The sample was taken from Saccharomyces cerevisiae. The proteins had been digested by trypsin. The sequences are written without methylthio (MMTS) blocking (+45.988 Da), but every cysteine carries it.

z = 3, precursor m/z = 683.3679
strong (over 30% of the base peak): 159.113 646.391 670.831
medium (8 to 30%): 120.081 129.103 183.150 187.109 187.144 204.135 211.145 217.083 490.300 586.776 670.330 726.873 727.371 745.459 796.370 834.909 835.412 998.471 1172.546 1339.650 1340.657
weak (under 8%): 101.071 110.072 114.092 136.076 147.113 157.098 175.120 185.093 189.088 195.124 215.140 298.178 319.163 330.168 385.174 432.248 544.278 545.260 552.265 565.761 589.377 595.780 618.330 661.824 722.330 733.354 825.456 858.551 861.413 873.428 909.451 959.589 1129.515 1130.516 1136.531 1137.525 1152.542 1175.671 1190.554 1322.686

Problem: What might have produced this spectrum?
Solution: SPIYQHFSETLVGVTTIR
Chance of being right: 99%

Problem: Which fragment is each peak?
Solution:
m/z 175.120: y1+
m/z 490.300: y4+
m/z 646.391: y6+
m/z 745.459: y7+
m/z 858.551: y8+
m/z 959.589: y9+
m/z 1175.671: y11+
m/z 185.093: b2+
m/z 298.178: b3+
m/z 873.428: b7+
m/z 545.260: b9++
m/z 1190.554: b10+
m/z 595.780: b10++
m/z 1172.546: b10-H2O+
m/z 586.776: b10-H2O++
m/z 157.098: a2+
m/z 101.071: Q immonium
m/z 110.072: H immonium
m/z 120.081: F immonium
m/z 136.076: Y immonium

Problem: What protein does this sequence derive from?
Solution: ATP-dependent bile acid permease (YBT1, P32386), residues 1238 to 1255.

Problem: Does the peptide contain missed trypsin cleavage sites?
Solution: There are none.